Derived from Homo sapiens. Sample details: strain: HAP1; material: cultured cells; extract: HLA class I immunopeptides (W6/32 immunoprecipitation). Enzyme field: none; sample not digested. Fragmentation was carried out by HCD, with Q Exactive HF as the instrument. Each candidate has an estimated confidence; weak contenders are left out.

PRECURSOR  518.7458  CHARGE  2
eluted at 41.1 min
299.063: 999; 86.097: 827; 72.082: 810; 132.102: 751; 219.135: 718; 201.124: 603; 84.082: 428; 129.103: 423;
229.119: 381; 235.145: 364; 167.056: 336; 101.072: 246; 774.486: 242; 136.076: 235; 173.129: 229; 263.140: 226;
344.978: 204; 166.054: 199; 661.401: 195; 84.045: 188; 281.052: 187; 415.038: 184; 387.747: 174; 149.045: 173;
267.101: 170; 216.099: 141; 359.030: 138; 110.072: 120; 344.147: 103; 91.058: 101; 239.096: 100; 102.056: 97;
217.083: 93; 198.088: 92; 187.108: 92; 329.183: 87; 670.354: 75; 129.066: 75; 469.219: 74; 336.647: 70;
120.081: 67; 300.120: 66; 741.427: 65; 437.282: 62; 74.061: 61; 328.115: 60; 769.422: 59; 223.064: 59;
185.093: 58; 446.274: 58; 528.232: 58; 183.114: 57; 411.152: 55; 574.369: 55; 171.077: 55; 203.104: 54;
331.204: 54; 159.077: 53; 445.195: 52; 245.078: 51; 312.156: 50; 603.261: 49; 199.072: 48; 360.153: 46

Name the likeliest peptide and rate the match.
VEDTTGSQSL
Estimated probability: 0.99

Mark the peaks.
72.082 = V immonium | 74.061 = T immonium | 84.045 = E-H2O immonium | 86.097 = L/I immonium | 101.072 = Q immonium | 102.056 = E immonium | 132.102 = y(1) | 201.124 = a(2) | 219.135 = y(2) | 229.119 = b(2) | 329.183 = y(3)-H2O | 344.147 = b(3) | 360.153 = int(GSQS) | 445.195 = b(4) | 528.232 = b(5)-H2O | 603.261 = b(6)

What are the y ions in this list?
y1 and y2.

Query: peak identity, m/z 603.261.
m/z 603.261 = b(6); the first 6 residues (VEDTTG), charge 1+.